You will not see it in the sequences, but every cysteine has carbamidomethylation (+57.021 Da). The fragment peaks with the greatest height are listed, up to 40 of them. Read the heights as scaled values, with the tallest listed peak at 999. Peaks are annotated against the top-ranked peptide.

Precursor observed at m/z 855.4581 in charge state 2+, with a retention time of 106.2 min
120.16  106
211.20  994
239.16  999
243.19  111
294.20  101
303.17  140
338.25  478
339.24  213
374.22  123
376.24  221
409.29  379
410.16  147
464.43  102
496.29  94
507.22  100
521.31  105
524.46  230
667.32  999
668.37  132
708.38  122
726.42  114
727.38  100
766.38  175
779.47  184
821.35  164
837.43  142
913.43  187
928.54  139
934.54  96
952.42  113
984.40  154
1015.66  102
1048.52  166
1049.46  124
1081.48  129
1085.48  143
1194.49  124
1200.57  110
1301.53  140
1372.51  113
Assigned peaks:
294.20  y2 +FK
667.32  y5 +PFE
766.38  y6 +V
913.43  y7 +F
984.40  y8 +A
1085.48  y9 +T
1200.57  y10 +D
1301.53  y11 +T
1372.51  y12 +A
239.16  b2 +(+26)-LV
338.25  b3 +V
409.29  b4 +A
726.42  b7 +TDT
708.38  b7-H2O
779.47  b8-H2O
211.20  a2
120.16  imm(F)
410.16  b4 13C
668.37  y5 13C
Possible sequences:
* (+26)-LVVATDTAFVPFEFK, high, 90%
Error: -3.5 ppm
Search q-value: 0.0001
Measured neutral mass: 1708.902 Da
Residues the ladder does not order: L1-V2, P11-E13, F14-K15

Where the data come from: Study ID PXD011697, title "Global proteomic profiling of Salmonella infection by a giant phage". Experimental condition: organism: Salmonella enterica serovar Typhimurium; material: cells; medium: M9CA medium with glucose. The protease here was trypsin. For these measurements the instrument was Orbitrap Fusion Lumos. Expect fragment mass errors of up to 0.5 m/z.